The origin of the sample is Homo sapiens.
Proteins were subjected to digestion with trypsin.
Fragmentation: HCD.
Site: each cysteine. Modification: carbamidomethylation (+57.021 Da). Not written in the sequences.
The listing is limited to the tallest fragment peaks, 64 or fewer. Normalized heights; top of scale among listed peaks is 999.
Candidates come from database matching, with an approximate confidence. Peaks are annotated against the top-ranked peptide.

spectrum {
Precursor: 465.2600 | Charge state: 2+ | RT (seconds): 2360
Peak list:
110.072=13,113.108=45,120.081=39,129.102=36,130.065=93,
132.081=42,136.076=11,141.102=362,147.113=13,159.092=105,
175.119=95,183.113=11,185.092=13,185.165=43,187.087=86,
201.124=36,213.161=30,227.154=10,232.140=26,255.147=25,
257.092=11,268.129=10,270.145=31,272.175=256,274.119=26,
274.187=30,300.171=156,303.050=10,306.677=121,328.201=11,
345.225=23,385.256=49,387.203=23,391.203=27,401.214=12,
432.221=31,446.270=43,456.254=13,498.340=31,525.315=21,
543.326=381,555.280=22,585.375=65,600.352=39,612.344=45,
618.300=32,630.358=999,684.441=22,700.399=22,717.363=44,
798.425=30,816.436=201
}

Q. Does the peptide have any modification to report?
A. Nope.

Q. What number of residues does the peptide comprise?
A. It contains 8 residues.

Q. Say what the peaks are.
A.
| m/z | ion |
|---|---|
| 159.092 | immonium W |
| 175.119 | y1 |
| 185.092 | int(SP) |
| 232.140 | y2 |
| 272.175 | a2 |
| 274.119 | int(WS) |
| 300.171 | b2 |
| 306.677 | y6-H2O++ |
| 328.201 | y3-NH3 |
| 345.225 | y3 |
| 387.203 | b3 |
| 446.270 | y4 |
| 456.254 | prec-H2O++ |
| 525.315 | y5-H2O |
| 543.326 | y5 |
| 612.344 | y6-H2O |
| 630.358 | y6 |
| 798.425 | y7-H2O |
| 816.436 | y7 |

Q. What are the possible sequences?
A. IWSPTIGR - 90%